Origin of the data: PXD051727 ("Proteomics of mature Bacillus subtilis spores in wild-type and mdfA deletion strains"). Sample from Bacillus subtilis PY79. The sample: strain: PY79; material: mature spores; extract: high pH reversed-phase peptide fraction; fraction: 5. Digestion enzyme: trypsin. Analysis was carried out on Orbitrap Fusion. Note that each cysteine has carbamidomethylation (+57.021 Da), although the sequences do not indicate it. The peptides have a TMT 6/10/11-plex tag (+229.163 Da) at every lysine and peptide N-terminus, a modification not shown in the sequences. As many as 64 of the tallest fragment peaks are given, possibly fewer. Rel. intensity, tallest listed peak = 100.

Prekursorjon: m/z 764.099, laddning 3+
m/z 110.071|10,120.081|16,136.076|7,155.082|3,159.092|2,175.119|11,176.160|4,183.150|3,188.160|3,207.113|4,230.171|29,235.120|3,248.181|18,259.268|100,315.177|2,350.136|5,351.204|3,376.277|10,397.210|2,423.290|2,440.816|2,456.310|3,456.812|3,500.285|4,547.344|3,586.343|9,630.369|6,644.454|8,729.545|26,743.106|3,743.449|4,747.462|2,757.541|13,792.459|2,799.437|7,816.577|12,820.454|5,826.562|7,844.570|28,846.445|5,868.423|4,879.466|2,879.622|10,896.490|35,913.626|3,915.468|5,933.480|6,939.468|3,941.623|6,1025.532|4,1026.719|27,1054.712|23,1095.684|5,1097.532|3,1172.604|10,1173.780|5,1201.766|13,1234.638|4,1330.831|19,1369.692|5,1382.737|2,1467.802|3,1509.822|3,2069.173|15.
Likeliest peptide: KGISPIFEPGLEELM(ox)R (99%)
Mods: oxidation on M15
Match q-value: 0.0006
Protein match: UDP-glucose 6-dehydrogenase YwqF (ywqF, P96718)
Residues: 41-56
Taxon: Bacillus subtilis
Neutral mass: 2289.275 Da
Order not fixed by the main ion series: K1-G2, P9-M15
Peak identities: 896.490 [y8-CH4SO], 230.171 [cleaved tag], 844.570 [b4], 1026.719 [a6], 729.545 [a3], 1054.712 [b6], 1330.831 [b8], 120.081 [Imm-F], 1201.766 [b7], 757.541 [b3], 816.577 [a4], 175.119 [y1], 1172.604 [y10-CH4SO], 644.454 [b2], 826.562 [b4-H2O], 799.437 [y7-CH4SO], 941.623 [b5], 1173.780 [a7], 500.285 [y4-CH4SO], 1025.532 [y9-CH4SO], 913.626 [a5], 1382.737 [y12-CH4SO], 397.210 [int(EPGL)]